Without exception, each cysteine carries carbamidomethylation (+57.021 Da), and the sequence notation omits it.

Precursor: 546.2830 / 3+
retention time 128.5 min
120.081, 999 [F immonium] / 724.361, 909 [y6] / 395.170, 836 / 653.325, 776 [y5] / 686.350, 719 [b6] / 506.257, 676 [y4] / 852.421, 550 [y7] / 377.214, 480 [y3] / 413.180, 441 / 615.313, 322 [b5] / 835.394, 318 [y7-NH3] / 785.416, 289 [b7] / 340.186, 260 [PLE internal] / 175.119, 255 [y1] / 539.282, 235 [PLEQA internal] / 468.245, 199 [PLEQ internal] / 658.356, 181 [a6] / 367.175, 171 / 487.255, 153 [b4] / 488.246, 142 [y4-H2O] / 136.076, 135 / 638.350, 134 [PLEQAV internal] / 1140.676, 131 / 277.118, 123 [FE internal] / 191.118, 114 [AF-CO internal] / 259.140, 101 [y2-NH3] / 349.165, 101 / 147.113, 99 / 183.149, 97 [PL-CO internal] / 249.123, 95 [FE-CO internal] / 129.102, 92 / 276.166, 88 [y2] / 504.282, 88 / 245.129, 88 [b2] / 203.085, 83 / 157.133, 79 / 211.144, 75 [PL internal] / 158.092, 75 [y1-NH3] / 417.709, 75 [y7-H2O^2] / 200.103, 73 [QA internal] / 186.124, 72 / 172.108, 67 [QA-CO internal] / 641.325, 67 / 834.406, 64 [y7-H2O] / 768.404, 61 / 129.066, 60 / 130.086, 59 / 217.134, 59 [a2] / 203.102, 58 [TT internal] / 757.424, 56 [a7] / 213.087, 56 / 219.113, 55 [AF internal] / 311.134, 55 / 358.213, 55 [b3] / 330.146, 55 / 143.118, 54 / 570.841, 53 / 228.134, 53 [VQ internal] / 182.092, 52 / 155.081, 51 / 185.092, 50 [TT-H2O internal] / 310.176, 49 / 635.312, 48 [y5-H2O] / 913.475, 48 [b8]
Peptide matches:
- FPLEQAVQAFETTR (prob. 0.99)
Mods: none
Elemental formula: C74H113N19O23
Error: +0.9 ppm
Bonds covered: 12 of 13
From protein: Sorbitol dehydrogenase (sord, A0A8P4KBR3)
Protein positions: 327-340
Species: Dicentrarchus labrax

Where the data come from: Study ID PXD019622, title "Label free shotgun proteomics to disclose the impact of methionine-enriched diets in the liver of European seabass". The sample comes from Dicentrarchus labrax. Recorded for this sample: material: liver; time: 85 days of feeding. Proteins were proteolysed with trypsin. Acquisition was done on Q Exactive.